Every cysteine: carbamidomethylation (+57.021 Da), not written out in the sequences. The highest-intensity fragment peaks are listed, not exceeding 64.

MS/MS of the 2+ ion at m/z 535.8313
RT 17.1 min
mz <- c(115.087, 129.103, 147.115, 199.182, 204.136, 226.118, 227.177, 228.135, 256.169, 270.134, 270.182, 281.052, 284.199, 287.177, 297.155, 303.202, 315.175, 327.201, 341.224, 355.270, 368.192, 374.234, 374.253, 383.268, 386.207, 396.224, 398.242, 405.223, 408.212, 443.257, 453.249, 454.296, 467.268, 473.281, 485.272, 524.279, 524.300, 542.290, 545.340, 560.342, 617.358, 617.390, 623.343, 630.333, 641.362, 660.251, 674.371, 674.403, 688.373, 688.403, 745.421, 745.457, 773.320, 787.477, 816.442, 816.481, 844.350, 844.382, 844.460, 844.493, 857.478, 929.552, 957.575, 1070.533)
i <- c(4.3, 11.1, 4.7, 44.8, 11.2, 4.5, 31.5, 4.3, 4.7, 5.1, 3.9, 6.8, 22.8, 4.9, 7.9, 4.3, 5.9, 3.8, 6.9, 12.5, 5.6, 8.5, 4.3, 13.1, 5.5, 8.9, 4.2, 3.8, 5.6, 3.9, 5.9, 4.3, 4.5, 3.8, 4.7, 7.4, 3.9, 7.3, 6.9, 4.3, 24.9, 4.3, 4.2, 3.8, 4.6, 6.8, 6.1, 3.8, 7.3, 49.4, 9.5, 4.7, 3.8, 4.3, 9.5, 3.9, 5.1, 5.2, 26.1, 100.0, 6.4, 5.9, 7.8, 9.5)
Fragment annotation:
129.103,y1-18
147.115,y1
199.182,a2
204.136,y2
227.177,b2
228.135,int(GVA)
270.182,int(IGV)
284.199,b3
303.202,y3
327.201,int(VAVG)
341.224,int(IGVA)
355.270,a4
374.234,y4
383.268,b4
454.296,b5
560.342,y6
617.358,y7
688.403,y8
787.477,y9
844.493,y10
957.575,y11
Peptide call: IIGVAGSVAVGK (near certain)
PTMs: none
Monoisotopic mass: 1069.6495 Da
Share of listed intensity explained: 59%
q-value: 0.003
Measured neutral mass: 1069.648 Da
Stretches of unproven order: S7-V8

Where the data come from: Sample conditions: organism: Mycobacterium bovis BCG; medium: Sauton medium; extract: SDS-PAGE gel band, in-gel trypsin digest. Proteins were proteolysed with trypsin. Which instrument? TripleTOF 5600.